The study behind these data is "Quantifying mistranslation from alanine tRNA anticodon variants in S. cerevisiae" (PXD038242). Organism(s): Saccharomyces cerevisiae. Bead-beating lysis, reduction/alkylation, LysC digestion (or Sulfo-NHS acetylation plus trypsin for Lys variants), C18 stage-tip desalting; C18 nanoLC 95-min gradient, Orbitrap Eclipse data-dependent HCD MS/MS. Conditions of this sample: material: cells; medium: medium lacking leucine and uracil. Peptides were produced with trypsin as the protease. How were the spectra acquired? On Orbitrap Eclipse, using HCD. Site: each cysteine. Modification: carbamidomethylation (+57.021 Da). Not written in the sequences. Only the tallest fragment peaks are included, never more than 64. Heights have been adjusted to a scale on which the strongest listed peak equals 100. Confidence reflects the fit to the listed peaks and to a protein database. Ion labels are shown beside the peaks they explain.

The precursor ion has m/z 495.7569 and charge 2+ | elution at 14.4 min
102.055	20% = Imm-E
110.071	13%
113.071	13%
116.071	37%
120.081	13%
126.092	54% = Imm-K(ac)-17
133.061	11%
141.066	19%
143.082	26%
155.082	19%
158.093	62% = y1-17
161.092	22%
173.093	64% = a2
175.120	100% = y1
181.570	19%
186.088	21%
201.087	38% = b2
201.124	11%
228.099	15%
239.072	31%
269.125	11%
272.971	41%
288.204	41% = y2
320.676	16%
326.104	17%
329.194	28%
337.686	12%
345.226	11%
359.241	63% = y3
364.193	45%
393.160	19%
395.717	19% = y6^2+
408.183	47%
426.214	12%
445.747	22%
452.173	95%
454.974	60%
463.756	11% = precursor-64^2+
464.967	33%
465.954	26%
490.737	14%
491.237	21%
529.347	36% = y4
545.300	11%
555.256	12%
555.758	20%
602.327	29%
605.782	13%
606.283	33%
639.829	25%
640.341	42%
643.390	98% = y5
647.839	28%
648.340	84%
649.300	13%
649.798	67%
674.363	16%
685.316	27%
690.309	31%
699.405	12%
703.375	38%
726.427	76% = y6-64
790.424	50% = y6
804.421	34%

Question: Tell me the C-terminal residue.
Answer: Arginine (R)

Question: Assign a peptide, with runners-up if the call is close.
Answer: AEM(ox)NK(ac)ALR (confidence 99%)

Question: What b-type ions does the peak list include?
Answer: b2.